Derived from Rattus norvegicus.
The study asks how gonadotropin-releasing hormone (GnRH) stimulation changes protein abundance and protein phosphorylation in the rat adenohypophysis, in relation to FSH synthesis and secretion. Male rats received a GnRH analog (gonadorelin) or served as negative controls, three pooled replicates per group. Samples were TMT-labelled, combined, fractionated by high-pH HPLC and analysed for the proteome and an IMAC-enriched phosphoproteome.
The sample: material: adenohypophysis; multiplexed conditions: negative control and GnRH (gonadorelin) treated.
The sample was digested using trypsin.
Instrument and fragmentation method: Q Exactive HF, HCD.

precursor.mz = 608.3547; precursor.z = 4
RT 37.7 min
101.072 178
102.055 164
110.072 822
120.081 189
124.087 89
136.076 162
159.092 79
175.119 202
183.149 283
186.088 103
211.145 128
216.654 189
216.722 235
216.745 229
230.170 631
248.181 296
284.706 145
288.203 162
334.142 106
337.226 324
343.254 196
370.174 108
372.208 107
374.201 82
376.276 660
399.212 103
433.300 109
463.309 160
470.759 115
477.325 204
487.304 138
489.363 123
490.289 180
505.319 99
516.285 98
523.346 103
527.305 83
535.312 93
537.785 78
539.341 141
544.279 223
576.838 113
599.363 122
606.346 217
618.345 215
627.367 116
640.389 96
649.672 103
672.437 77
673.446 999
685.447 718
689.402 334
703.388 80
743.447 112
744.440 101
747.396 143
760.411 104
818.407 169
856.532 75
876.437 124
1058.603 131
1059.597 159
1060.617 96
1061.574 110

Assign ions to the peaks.
* 101.072 = immonium Q
* 102.055 = immonium E
* 230.170 = intact tag
* 343.254 = b1
* 376.276 = y1
* 477.325 = y2
* 490.289 = b2
* 618.345 = b3
* 685.447 = y8^2
* 689.402 = y4
* 747.396 = b4
* 876.437 = b5

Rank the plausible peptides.
(+229.16)-IM(+15.99)QEEGQPLK(+229.16)LPDTK(+229.16), confident

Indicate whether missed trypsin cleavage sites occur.
1 (after K10).

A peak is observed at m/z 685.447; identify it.
You are looking at y8^2 at m/z 685.447, which corresponds to the last 8 residues (PLKLPDTK), charge 2+.

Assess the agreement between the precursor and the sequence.
m/z (calc) = 608.3525; error = +3.6 ppm.

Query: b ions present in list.
b1, b2, b3, b4 and b5.